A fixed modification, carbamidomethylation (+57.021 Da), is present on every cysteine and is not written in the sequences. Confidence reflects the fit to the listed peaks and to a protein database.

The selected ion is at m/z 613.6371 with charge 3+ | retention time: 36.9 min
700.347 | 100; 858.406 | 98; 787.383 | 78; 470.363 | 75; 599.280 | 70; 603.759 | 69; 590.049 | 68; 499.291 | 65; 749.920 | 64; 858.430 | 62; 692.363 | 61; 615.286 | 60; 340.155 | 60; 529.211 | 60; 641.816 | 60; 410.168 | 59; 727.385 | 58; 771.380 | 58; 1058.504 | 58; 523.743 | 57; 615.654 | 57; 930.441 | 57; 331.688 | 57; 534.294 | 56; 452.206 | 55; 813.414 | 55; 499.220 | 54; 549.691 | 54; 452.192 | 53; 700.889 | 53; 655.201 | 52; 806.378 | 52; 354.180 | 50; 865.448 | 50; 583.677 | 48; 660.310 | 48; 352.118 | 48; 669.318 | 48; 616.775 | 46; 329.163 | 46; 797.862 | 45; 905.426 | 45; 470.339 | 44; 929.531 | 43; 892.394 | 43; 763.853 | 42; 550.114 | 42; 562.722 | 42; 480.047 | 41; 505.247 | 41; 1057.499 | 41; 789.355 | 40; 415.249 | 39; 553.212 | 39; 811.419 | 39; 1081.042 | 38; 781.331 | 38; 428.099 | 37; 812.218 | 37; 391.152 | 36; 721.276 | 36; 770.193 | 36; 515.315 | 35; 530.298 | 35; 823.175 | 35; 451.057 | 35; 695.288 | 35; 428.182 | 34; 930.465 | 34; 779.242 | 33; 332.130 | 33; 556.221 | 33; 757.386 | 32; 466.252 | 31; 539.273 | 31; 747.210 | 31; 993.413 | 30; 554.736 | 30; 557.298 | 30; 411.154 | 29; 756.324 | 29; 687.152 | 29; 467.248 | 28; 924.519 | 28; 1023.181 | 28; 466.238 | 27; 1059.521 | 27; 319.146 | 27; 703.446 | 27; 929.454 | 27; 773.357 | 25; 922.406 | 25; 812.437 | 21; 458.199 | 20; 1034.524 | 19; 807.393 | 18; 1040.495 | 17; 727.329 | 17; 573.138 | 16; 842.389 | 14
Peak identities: 466.25 y4, 700.35 y6, 787.38 y7, 858.43 y8, 929.45 y9, 1057.50 y10, 641.82 y12 2+, 557.30 b5, 1040.50 y10-NH3, 797.86 y15-H2O 2+, 539.27 b5-H2O, 1034.52 b10-H2O
Proposed peptides: {"LLSENPQQAASSFGPHR": 0.90}
Molecular formula: C79H123N25O26
Monoisotopic mass: 1837.9071 Da
Matched intensity: 13%
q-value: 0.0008
Peptide ends: one end was not made by the enzyme
Residues whose order the peaks leave open: L1-N5, P6-Q7, S12-F13, G14-R17

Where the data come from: Sample details: organism: Macaca fascicularis; material: sperm. The protein sample was treated with trypsin for digestion. Tandem mass spectra were obtained on timsTOF Pro.